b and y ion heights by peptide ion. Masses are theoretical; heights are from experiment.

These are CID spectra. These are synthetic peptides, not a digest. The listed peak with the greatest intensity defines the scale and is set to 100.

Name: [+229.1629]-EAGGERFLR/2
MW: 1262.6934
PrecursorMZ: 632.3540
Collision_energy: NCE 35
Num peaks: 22
288.203 5 y2
296.190 2 y4++
359.213 65 b1
389.222 2 y6++
415.222 10 b6++
417.733 4 y7++
430.250 14 b2
435.271 40 y3
453.251 100 y8++
487.271 11 b3
488.756 11 b7++
544.293 25 b4
545.298 53 b8++
591.373 74 y4
673.335 89 b5
720.415 3 y5
777.437 7 y6
829.437 11 b6
834.458 18 y7
905.495 49 y8
976.505 7 b7
1089.589 57 b8

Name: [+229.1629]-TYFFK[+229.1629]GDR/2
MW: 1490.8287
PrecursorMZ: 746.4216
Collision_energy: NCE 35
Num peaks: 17
331.218 8 b1
347.167 2 y3
494.281 10 b2
499.785 1 y6++
573.342 7 b5++
581.316 6 y7++
601.852 3 b6++
641.350 11 b3
659.366 100 b7++
704.425 7 y4
788.418 4 b4
851.494 12 y5
998.562 12 y6
1145.676 5 b5
1161.625 18 y7
1202.697 2 b6
1317.724 82 b7

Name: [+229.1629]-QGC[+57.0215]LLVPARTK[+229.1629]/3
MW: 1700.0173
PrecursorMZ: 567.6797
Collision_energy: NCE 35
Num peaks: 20
317.216 2 y3++
358.229 16 b1
376.276 16 y1
401.261 38 y5++
415.250 10 b2
450.795 10 y6++
477.323 29 y2
507.337 8 y7++
575.281 14 b3
612.858 17 b9++
633.424 3 y3
643.894 8 y9++
663.382 6 b10++
672.405 100 y10++
688.365 48 b4
704.462 6 y4
801.449 83 b5
900.517 41 b6
1013.667 2 y7
1126.751 2 y8

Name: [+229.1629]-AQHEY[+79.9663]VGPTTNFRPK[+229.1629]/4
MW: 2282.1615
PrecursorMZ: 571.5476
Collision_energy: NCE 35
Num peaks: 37
237.168 1 y2++
283.666 14 b3++
301.207 6 b1
315.218 2 y3++
348.187 47 b4++
376.276 10 y1
388.753 4 y4++
416.242 3 y9+++
429.266 34 b2
445.774 5 y5++
449.264 2 y10+++
469.702 86 b5++
473.328 23 y2
496.298 9 y6++
519.236 21 b6++
530.274 3 y11+++
546.822 32 y7++
547.747 37 b7++
566.325 4 b3
595.348 49 y8++
596.273 43 b8++
604.287 8 b13+++
618.975 13 y13+++
623.859 96 y9++
629.430 3 y3
636.638 2 b14+++
646.797 1 b9++
673.393 100 y10++
695.367 4 b4
697.321 2 b10++
776.498 2 y4
794.908 44 y11++
859.429 2 y12++
938.397 1 b5
1037.465 2 b6
1092.636 1 y7
1094.487 2 b7

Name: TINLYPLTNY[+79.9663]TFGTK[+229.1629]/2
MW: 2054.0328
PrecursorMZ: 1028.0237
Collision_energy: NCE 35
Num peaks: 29
329.182 3 b3
376.276 8 y1
442.266 6 b4
477.323 1 y2
534.345 5 y3
570.270 6 y7++
605.329 10 b5
620.794 2 y8++
677.336 6 y9++
681.413 6 y4
702.382 2 b6
725.863 23 y10++
782.461 9 y5
807.394 25 y11++
815.466 4 b7
863.936 7 y12++
916.514 5 b8
920.958 7 y13++
977.500 7 y14++
1139.534 10 y7
1240.581 14 y8
1273.586 3 b10
1353.665 3 y9
1374.634 2 b11
1450.718 100 y10
1521.703 1 b12
1578.724 1 b13
1613.781 7 y11
1679.772 5 b14

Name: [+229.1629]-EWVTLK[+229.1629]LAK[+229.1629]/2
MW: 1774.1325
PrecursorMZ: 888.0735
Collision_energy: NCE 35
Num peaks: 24
359.213 46 b1
376.276 57 y1
447.313 34 y2
459.331 6 y4++
515.873 8 y5++
545.292 68 b2
560.397 44 y3
566.397 25 y6++
608.379 33 b6++
615.931 25 y7++
644.361 50 b3
664.921 20 b7++
700.439 43 b8++
708.971 65 y8++
745.408 37 b4
858.492 28 b5
917.655 65 y4
1030.739 36 y5
1131.786 100 y6
1215.750 51 b6
1230.855 42 y7
1328.834 34 b7
1399.871 40 b8
1416.934 39 y8

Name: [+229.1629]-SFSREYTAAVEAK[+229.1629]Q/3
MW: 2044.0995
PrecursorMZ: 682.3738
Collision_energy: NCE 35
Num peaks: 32
317.202 1 b1
354.206 7 b4++
418.727 7 b5++
464.271 2 b2
500.258 4 b6++
504.334 18 y2
550.782 6 b7++
551.303 10 b3
575.371 39 y3
586.301 24 b8++
605.337 4 y9++
621.819 52 b9++
669.859 1 y10++
671.354 30 b10++
704.414 35 y4
707.404 1 b4
735.875 65 b11++
747.909 1 y11++
771.393 18 b12++
791.425 5 y12++
803.482 17 y5
836.446 2 b5
864.960 9 y13++
874.520 15 y6
945.557 100 y7
950.022 12 b13++
1046.604 4 y8
1171.594 2 b8
1209.668 2 y9
1242.632 4 b9
1341.700 2 b10
1470.743 2 b11

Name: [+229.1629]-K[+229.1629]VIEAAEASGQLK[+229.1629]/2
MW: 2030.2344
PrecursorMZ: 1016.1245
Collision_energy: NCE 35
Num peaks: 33
376.276 38 y1
489.360 28 y2
535.852 3 b6++
587.428 81 b1
600.374 11 b7++
617.418 11 y3
635.892 11 b8++
673.380 1 y11++
674.440 26 y4
679.408 6 b9++
686.497 46 b2
707.919 7 b10++
722.914 1 y12++
761.472 44 y5
771.948 20 b11++
799.581 49 b3
828.490 8 b12++
832.509 61 y6
928.623 100 b4
961.552 34 y7
999.660 35 b5
1032.589 28 y8
1070.697 41 b6
1103.626 76 y9
1199.740 60 b7
1232.668 40 y10
1270.777 40 b8
1345.752 58 y11
1357.809 17 b9
1414.831 7 b10
1444.821 52 y12
1542.889 35 b11
1655.973 28 b12

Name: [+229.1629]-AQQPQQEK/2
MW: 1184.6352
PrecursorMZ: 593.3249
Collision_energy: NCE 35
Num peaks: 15
266.640 11 y4++
276.155 6 y2
301.207 4 b1
315.166 1 y5++
404.214 7 y3
429.266 11 b2
443.225 3 y7++
532.273 3 y4
557.324 100 b3
629.325 22 y5
654.377 5 b4
757.384 3 y6
782.436 35 b5
910.494 21 b6
1039.537 15 b7

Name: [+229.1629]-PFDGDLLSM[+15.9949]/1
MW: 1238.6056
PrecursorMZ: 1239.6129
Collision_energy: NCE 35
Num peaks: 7
474.291 7 b2
589.318 100 b3
646.340 4 b4
761.367 88 b5
874.451 44 b6
987.535 90 b7
1074.567 71 b8

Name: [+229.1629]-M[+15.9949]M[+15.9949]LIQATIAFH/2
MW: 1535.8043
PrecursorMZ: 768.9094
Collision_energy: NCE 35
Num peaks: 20
303.145 43 y2
374.182 39 y3
377.206 5 b1
487.266 15 y4
507.293 10 y9++
524.241 5 b2
588.314 16 y5
637.325 13 b3
659.351 10 y6
750.409 31 b4
787.410 7 y7
878.468 15 b5
900.494 5 y8
949.505 20 b6
1013.578 5 y9
1050.552 28 b7
1160.613 3 y10
1163.637 36 b8
1234.674 67 b9
1381.742 100 b10

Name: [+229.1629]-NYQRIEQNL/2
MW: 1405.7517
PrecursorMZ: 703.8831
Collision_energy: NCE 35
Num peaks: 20
246.145 2 y2
344.213 5 b1
374.203 1 y3
396.222 8 b4++
452.764 3 b5++
503.246 8 y4
507.276 6 b2
517.285 41 b6++
532.280 1 y8++
581.314 23 b7++
616.330 5 y5
635.335 8 b3
638.336 100 b8++
772.431 3 y6
791.436 4 b4
900.490 6 y7
904.520 3 b5
1033.563 6 b6
1063.553 11 y8
1161.621 3 b7

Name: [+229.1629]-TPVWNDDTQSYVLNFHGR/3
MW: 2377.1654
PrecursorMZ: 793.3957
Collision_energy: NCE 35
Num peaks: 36
232.140 4 y2
315.659 3 y5++
331.218 17 b1
369.199 15 y3
372.201 6 y6++
421.735 4 y7++
428.271 4 b2
503.267 7 y8++
516.268 26 y4
527.339 59 b3
546.783 9 y9++
610.812 3 y10++
630.311 55 y5
661.336 21 y11++
713.418 34 b4
718.849 13 y12++
743.395 100 y6
776.363 15 y13++
827.461 21 b5
833.384 5 y14++
842.463 54 y7
926.424 9 y15++
942.488 24 b6
1005.526 55 y8
1024.485 26 y17++
1057.515 32 b7
1074.023 32 b16++
1092.558 45 y9
1102.534 17 b17++
1158.563 20 b8
1220.617 10 y10
1286.621 9 b9
1321.665 4 y11
1373.653 6 b10
1536.717 4 b11
1635.785 2 b12

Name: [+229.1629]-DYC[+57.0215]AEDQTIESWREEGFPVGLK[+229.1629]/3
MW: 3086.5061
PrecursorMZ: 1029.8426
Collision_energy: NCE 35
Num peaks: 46
345.197 11 b1
376.276 39 y1
473.800 18 y7++
489.360 11 y2
508.260 7 b2
546.381 32 y3
602.842 4 y9++
645.450 7 y4
668.291 11 b3
680.893 14 y10++
739.328 4 b4
742.502 50 y5
773.933 14 y11++
817.449 43 y12++
868.371 18 b5
881.970 18 y13++
889.571 14 y6
938.512 25 y14++
942.425 29 b13++
946.592 43 y7
983.398 93 b6
989.036 64 y15++
1006.947 100 b14++
1053.065 46 y16++
1071.468 36 b15++
1075.635 18 y8
1099.979 14 b16++
1110.578 29 y17++
1111.456 18 b7
1173.513 43 b17++
1175.100 14 y18++
1204.677 14 y9
1210.618 21 y19++
1212.504 11 b8
1222.039 4 b18++
1271.573 39 b19++
1290.634 18 y20++
1300.084 14 b20++
1325.588 14 b9
1356.626 29 b21++
1360.779 11 y10
1372.165 32 y21++
1454.631 25 b10
1541.663 4 b11
1727.742 4 b12
1883.843 7 b13